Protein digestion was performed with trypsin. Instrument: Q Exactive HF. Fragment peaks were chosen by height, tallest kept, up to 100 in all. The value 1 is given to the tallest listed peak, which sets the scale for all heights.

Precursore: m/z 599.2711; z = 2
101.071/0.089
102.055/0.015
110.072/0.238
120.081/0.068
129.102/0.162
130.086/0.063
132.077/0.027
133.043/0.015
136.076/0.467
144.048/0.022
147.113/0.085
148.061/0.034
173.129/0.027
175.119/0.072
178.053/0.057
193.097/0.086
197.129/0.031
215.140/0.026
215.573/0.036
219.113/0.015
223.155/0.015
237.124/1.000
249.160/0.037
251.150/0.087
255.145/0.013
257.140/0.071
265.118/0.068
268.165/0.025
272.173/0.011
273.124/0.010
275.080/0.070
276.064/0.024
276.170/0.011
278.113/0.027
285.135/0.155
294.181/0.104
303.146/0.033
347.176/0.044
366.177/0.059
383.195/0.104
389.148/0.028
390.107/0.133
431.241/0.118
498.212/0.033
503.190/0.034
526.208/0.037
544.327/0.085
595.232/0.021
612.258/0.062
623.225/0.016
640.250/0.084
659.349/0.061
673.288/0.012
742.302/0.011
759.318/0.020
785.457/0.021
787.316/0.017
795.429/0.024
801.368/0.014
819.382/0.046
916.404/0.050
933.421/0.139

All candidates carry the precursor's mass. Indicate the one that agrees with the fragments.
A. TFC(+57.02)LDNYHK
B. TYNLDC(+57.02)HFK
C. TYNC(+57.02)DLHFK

Option C, TYNC(+57.02)DLHFK. Looking at matched b and y ions, we get 1 for A, 6 for B and 8 for C.

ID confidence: almost certain
Assignments:
ion	m/z
a2	237.124
imm Y	136.076
imm H	110.072
y1-H2O	129.102
int(HF)	285.135
y7	933.421
int(NC(+57.02)D)	390.107
y3	431.241
y2	294.181
int(LH)	251.150
y4	544.327
y1	147.113
int(HF-CO)	257.140
int(NC(+57.02))	275.080
imm F	120.081
b2	265.118
y1-NH3	130.086
y5	659.349
int(DLH)	366.177
y7-NH3	916.404
y6	819.382
int(C(+57.02)DLH)	526.208
int(NC(+57.02)DL)	503.190
int(C(+57.02)DL)	389.148
int(YN)	278.113
int(C(+57.02)D)	276.064
imm C(cam)	133.043
int(LH-CO)	223.155
y6-H2O	801.368
y2-H2O	276.170